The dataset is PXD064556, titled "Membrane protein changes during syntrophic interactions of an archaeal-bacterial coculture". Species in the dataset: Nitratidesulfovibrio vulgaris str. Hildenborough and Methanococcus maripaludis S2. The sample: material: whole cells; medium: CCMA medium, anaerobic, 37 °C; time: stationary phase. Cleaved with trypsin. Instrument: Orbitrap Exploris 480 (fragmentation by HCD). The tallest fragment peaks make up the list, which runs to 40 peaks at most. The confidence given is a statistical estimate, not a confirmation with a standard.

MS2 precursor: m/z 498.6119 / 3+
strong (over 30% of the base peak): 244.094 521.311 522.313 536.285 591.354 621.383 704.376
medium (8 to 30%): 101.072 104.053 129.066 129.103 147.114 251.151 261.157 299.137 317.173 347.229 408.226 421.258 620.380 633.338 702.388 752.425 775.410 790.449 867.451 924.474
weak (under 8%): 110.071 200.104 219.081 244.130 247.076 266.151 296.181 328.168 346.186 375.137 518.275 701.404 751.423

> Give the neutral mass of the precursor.
1492.814 Da; that is (m/z − 1.00728) times 3.

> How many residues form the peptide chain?
It contains 14 residues.

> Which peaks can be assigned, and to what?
{"101.072": "Imm-Q", "110.071": "Imm-H", "129.103": "y(1)-18", "147.114": "y(1)", "200.104": "internal AQ", "251.151": "b(2)", "296.181": "y(5)^2", "317.173": "b(6)^2", "347.229": "y(3)", "421.258": "b(4)", "518.275": "b(5)-18", "536.285": "b(5)", "591.354": "y(5)", "633.338": "b(6)", "701.404": "y(6)-18", "702.388": "y(6)-17", "704.376": "b(7)", "775.410": "b(8)", "790.449": "y(7)"}

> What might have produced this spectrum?
HLGIDPAAQPFTVK
Probability correct: 99%
Apparently also in the isolation window: AGDMVLFNK (2+), giving b(2) 129.066, b(3) 244.094, y(2) 261.157, b(4) 375.137, y(3) 408.226, y(4) 521.311, y(5) 620.380, y(6) 751.423